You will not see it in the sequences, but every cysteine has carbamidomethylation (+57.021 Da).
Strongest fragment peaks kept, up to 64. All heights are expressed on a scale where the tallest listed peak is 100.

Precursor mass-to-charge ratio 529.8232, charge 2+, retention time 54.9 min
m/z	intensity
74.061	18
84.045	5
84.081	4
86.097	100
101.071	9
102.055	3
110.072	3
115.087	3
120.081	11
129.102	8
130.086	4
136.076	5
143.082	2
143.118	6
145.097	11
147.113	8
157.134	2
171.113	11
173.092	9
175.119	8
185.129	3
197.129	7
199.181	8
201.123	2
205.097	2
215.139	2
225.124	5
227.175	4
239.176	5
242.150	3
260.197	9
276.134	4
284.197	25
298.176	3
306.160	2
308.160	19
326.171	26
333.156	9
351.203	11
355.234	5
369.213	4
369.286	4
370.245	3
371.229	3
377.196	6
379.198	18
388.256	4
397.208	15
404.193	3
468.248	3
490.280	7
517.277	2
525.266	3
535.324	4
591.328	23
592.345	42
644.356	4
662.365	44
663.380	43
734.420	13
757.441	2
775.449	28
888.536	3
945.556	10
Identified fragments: 175.119 (y1), 306.160 (y2), 377.196 (y3), 490.280 (y4), 591.328 (y5), 662.365 (y6), 775.449 (y7), 888.536 (y8), 945.556 (y9), 171.113 (b2), 284.197 (b3), 644.356 (y6-18), 757.441 (y7-18), 143.118 (a2), 145.097 (int. AT-28), 157.134 (int. LA-28), 173.092 (int. AT), 185.129 (int. LA), 197.129 (int. TL-18), 199.181 (int. LL-28), 215.139 (int. TL), 227.175 (int. LL), 355.234 (int. GLLA), 74.061 (imm. T), 86.097 (imm. L/I)
Candidate sequences:
1. LGLLATLAMR [firm]
Molecular formula: C47H87N13O12S
Monoisotopic mass: 1057.6318 Da
Matched intensity: 52%
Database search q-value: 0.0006
Protein: DUF937 domain-containing protein (H16_A3150, Q0K6Z6)
Specificity: one end was not made by the enzyme

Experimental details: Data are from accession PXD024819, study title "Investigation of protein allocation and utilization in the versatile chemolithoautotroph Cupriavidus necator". Taxonomy: Cupriavidus necator H16. Conditions of this sample: strain: H16 (DSM 428); genome: GCA_000009285.2; material: whole cells; setting: chemostat steady state; medium: minimal medium, ammonium limitation (fructose carbon source); dilution rate: 0.20 per hour. Digest: trypsin. Mass spectrometer Q Exactive HF, fragmentation HCD.